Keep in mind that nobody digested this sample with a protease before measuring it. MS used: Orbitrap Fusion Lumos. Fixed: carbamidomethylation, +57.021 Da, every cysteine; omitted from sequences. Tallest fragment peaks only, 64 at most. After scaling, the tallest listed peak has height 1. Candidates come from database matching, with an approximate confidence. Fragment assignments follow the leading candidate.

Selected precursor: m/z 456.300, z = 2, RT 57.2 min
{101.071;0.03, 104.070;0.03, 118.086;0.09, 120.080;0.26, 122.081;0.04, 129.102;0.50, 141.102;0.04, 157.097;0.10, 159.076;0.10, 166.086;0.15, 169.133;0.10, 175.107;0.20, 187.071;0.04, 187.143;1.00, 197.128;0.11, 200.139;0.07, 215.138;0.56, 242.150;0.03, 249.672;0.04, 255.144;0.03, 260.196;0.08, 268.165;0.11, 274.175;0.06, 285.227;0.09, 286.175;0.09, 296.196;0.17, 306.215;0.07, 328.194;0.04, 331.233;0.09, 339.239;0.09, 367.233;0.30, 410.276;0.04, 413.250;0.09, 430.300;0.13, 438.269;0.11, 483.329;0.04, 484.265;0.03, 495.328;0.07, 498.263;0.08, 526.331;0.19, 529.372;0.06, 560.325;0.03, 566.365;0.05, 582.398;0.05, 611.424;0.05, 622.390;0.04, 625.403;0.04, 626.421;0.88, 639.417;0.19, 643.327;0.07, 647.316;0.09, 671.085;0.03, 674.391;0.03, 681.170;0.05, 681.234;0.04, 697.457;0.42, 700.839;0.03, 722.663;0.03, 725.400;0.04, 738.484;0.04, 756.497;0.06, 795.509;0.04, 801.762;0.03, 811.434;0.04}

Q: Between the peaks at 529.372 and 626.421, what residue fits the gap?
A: The distance between the peaks is 97.049, which fits the residue mass of proline (P), 97.053.

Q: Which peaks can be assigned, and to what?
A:
260.20 y2
331.23 y3
430.30 y4
529.37 y5
626.42 y6
697.46 y7
215.14 b2
286.18 b3
197.13 b2-H2O
268.17 b3-H2O
187.14 a2
200.14 internal AK
296.20 internal PVV
367.23 internal APVV
495.33 internal PVVAK

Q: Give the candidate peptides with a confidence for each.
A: TLAPVVAKL
P(correct): 0.99

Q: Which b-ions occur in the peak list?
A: b2 and b3.

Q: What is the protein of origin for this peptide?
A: MAX gene-associated protein (MGA, Q8IWI9, Homo sapiens), residues 3045 to 3053.

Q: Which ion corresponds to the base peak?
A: m/z 187.143 is labelled a2, which refers to the first 2 residues (TL), charge 1+, minus CO.

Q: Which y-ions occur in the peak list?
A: y2, y3, y4, y5, y6 and y7.